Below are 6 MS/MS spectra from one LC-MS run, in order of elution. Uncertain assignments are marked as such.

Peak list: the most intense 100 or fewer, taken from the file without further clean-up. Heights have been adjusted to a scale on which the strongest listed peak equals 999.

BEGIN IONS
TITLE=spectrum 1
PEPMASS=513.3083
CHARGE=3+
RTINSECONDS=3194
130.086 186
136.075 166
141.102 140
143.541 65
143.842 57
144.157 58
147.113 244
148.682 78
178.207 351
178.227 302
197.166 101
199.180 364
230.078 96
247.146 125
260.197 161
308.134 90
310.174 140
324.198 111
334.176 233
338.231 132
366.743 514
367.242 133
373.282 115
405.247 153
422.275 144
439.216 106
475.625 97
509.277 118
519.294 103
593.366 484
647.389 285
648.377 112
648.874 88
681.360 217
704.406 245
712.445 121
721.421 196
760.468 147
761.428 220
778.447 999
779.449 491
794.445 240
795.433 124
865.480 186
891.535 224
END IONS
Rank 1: KIYK(+114.04)IGQGYLIK 60% or K(+114.04)IYKIGQGYLIK 35%
Positional isomers that this scan does not fully resolve.
Neutral mass: 1536.903 Da
Fragment ions, taking the likeliest candidate:
- 778.447: y7
- 779.449: y7 13C
- 593.366: y5
- 647.389: b4
- 704.406: y6-17
- 147.113: y1
- 334.176: int. GYL
- 891.535: y8
- 761.428: y7-17
- 721.421: y6
- 130.086: y1-17
- 136.075: imm. Y
- 260.197: y2
- 405.247: b3
- 760.468: b5
- 373.282: y3
- 324.198: b4^2
- 519.294: int. IYK(+114.04)

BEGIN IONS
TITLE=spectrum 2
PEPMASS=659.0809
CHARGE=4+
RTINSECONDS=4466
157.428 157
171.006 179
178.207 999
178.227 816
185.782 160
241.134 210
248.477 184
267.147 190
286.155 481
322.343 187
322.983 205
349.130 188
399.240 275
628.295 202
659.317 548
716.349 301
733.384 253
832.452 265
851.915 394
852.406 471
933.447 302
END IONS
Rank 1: VWLLQQYSGMTHEDIVQESK(+114.04)K 85% or another sequence or form 15%
Chemical formula: C116H181N31O37S
Monoisotopic mass: 2632.2955 Da
Explained intensity: 33%
Neutral mass: 2632.294 Da
Fragment ions:
- 286.155: b2
- 851.915: y14^2
- 933.447: y15^2
- 716.349: y5-17
- 399.240: b3
- 832.452: y6
- 733.384: y5

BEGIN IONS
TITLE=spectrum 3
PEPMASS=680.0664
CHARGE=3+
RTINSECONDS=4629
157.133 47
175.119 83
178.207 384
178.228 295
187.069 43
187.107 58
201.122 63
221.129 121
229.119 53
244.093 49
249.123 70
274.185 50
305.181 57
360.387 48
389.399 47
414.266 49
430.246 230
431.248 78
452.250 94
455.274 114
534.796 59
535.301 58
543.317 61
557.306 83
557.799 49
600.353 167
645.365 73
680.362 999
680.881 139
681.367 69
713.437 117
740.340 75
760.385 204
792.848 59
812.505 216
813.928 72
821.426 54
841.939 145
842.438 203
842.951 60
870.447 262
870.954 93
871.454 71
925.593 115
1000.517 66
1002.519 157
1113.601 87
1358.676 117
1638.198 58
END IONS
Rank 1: RAVQK(+114.04)TSDLIVLGLPWK 90%
Chemical formula: C93H156N26O25
Monoisotopic mass: 2037.1735 Da
Explained intensity: 21%
Neutral mass: 2037.177 Da
Fragment ions:
- 430.246: y3
- 812.505: y7
- 600.353: y5
- 713.437: y6
- 925.593: y8
- 455.274: b4
- 1113.601: b9
- 557.306: b9^2
- 431.248: y3 13C
- 1000.517: b8

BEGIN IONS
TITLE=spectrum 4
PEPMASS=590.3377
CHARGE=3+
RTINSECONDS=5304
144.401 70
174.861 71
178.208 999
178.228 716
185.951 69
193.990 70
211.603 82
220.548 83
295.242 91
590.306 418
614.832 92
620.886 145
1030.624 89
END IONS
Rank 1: GVDWAPLLSTLK(+114.04)INK 45% or GVDWAPLLSTLKINK(+114.04) 15% or another sequence or form 40%
Positional isomers that this scan does not fully resolve.
Neutral mass: 1767.991 Da
Fragment ions, taking the likeliest candidate:
- 620.886: y10^2
- 1030.624: y8

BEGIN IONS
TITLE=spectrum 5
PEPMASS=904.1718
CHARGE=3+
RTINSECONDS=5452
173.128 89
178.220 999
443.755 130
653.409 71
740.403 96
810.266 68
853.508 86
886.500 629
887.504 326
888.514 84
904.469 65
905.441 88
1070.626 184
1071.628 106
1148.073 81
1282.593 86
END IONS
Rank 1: TVLGQQILGQLDSSSLALPSEAK(+114.04)LK 50% or TVLGQQILGQLDSSSLALPSEAKLK(+114.04) 5% or another sequence or form 45%
Positional isomers that this scan does not fully resolve.
Neutral mass: 2709.494 Da
Fragment ions, taking the likeliest candidate:
- 886.500: y7
- 887.504: y7 13C
- 1070.626: y9
- 443.755: y7^2
- 1071.628: y9 13C
- 173.128: a2
- 853.508: b8
- 888.514: y7 13C2

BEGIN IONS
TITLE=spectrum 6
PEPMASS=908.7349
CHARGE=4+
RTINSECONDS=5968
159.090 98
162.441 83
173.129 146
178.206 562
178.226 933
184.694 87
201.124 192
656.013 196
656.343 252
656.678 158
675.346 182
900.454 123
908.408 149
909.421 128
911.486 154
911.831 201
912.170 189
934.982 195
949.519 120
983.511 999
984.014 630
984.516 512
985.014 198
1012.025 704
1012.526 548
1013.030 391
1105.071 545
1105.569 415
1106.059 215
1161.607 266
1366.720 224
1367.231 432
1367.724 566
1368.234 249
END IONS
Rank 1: SLLETNEIPSLILWGPPGC(+57.02)GK(+114.04)TTLAHIIASNSK 55% or another sequence or form 45%
Neutral mass: 3630.910 Da
Fragment ions:
- 983.511: y18^2
- 1012.025: y19^2
- 984.014: y18^2 13C
- 1367.724: y25^2 13C2
- 1012.526: y19^2 13C
- 1105.071: y20^2
- 984.516: y18^2 13C2
- 1367.231: y25^2 13C
- 1105.569: y20^2 13C
- 1013.030: y19^2 13C2
- 1161.607: y21^2
- 656.343: y18^3 13C
- 1368.234: y25^2 13C3
- 1366.720: y25^2
- 985.014: y18^2 13C3
- 656.013: y18^3
- 934.982: y17^2
- 201.124: b2
- 656.678: y18^3 13C2
- 911.486: y25^3
- 173.129: a2
- 900.454: b8
- 159.090: imm. W

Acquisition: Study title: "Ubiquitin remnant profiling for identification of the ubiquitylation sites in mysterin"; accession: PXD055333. The sample was taken from Homo sapiens. Protease: trypsin. Fragment spectra were generated by HCD and measured on Orbitrap Fusion Lumos.